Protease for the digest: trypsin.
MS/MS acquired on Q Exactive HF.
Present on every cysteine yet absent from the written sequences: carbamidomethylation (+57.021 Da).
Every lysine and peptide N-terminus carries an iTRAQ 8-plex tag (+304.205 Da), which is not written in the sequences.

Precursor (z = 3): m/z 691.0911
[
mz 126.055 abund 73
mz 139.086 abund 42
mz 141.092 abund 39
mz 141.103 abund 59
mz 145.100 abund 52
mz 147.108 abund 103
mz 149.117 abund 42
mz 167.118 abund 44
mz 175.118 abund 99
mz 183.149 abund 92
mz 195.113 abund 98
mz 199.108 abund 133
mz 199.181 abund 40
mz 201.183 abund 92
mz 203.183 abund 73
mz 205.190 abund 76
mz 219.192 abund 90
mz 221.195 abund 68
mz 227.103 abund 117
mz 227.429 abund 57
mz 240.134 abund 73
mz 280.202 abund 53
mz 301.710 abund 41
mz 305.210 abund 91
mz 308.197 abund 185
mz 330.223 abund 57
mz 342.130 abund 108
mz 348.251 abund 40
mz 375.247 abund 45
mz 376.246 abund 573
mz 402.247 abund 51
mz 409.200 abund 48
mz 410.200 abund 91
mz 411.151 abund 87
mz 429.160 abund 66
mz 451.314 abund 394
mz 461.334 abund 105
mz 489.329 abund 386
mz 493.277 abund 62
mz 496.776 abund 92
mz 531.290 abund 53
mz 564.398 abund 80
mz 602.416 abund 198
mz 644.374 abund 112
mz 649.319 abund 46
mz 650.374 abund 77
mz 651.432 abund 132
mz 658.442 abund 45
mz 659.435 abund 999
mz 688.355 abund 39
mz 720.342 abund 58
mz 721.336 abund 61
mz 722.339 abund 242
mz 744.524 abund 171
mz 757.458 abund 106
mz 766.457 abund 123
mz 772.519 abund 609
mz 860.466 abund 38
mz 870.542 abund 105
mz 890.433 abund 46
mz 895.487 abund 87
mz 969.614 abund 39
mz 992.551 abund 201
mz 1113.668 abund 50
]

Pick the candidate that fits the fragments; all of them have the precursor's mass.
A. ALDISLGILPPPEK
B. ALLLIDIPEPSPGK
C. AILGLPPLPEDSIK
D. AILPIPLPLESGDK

Final answer: C, AILGLPPLPEDSIK.

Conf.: 0.99
Fragment matches: 167.118 is int(PP-CO), 195.113 is int(PP), 199.108 is int(PE-CO), 227.103 is int(PE), 305.210 is cleaved tag, 308.197 is int(LPP), 342.130 is int(PED), 348.251 is a1+, 376.246 is b1+, 429.160 is int(PEDS), 451.314 is y1+, 461.334 is a2+, 489.329 is b2+, 496.776 is y6++, 564.398 is y2+, 602.416 is b3+, 649.319 is int(PPLPED), 650.374 is y9++, 651.432 is y3+, 659.435 is b4+, 744.524 is a5+, 766.457 is y4+, 772.519 is b5+, 895.487 is y5+, 992.551 is y6+